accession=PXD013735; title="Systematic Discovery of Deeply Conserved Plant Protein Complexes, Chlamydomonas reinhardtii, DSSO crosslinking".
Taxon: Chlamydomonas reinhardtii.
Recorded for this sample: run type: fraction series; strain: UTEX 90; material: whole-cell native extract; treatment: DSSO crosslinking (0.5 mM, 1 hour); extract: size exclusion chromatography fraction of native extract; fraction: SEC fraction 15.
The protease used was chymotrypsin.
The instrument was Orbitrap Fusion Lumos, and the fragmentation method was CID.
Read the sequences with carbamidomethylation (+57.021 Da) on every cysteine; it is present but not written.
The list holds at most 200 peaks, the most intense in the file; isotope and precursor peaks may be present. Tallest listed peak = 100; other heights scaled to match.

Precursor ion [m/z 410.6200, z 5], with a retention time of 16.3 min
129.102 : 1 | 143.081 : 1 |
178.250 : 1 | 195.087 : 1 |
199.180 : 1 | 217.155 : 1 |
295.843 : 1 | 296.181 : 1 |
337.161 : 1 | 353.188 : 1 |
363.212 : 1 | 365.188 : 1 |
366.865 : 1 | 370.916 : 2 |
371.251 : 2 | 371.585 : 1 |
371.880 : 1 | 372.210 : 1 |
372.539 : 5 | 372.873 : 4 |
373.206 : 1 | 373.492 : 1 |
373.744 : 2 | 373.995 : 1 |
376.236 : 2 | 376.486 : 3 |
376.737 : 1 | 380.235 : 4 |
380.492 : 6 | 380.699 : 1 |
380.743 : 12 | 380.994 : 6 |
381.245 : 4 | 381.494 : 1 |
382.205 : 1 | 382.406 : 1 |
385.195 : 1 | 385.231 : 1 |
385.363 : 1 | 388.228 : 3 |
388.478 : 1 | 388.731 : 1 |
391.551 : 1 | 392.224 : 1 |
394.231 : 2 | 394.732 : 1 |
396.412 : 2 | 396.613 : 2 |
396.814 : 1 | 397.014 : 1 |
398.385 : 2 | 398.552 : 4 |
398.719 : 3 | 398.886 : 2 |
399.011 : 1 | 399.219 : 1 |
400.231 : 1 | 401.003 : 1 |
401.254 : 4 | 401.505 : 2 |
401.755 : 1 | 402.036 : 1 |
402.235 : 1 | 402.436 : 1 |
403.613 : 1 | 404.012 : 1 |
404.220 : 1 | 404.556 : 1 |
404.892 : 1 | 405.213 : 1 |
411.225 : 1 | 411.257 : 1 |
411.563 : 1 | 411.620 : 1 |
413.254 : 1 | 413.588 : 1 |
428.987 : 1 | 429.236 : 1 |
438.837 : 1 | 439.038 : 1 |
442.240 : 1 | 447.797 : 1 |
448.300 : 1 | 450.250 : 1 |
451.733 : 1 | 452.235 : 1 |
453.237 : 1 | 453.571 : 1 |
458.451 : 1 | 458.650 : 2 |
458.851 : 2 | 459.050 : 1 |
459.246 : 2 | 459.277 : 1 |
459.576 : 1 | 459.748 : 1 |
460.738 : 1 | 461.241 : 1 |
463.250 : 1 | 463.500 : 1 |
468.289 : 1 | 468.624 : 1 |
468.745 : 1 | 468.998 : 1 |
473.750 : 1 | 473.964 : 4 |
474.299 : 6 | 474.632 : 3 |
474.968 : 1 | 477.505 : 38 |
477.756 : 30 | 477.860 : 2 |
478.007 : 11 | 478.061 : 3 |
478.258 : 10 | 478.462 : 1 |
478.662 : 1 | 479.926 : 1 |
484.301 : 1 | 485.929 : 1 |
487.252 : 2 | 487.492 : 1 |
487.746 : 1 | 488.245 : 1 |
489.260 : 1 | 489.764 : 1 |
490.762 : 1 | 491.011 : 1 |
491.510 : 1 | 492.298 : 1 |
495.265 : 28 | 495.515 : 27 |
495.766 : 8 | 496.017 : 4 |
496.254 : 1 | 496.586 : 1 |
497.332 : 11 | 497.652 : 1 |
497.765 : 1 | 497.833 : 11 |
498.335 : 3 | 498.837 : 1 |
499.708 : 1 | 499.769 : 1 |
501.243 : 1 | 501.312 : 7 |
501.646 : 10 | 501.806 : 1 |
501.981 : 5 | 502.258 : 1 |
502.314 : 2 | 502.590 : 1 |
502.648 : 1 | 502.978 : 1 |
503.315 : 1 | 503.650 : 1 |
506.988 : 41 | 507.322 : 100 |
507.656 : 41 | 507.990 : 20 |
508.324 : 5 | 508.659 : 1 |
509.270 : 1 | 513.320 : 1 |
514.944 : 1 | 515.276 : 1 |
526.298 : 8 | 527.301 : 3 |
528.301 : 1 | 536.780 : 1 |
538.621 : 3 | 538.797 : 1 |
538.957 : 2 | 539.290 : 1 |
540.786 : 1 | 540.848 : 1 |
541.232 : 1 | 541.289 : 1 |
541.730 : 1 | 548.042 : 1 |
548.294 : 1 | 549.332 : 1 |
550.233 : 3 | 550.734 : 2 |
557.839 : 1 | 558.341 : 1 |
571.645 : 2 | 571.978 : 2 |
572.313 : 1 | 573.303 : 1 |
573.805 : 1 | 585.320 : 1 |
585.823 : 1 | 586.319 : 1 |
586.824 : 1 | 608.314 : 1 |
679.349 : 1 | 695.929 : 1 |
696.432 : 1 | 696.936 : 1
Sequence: AAGHVAGKGEVVAHAERRYA
Estimated confidence: toss-up
Other contenders: -
Measured neutral mass: 2048.064 Da
Peak identities:
ion	m/z
b(2)	143.081
b(4)	337.161
y(18)^5	382.205
y(18)^5 iso1	382.406
y(19)^5	396.412
y(19)^5 iso1	396.613
y(19)^5 iso2	396.814
y(19)^5 iso3	397.014
y(7)++	451.733
y(7)++ iso1	452.235
y(12)+++	453.237
y(12)+++ iso1	453.571
y(8)++	487.252
b(11)++	489.260
b(11)++ iso1	489.764
y(14)+++	514.944
y(14)+++ iso1	515.276
y(9)++	536.780
y(15)+++	538.621
b(12)++	538.797
y(15)+++ iso1	538.957
y(15)+++ iso2	539.290
y(4)-NH3	548.294
y(16)+++	571.645
y(16)+++ iso1	571.978
y(16)+++ iso2	572.313
y(12)++	679.349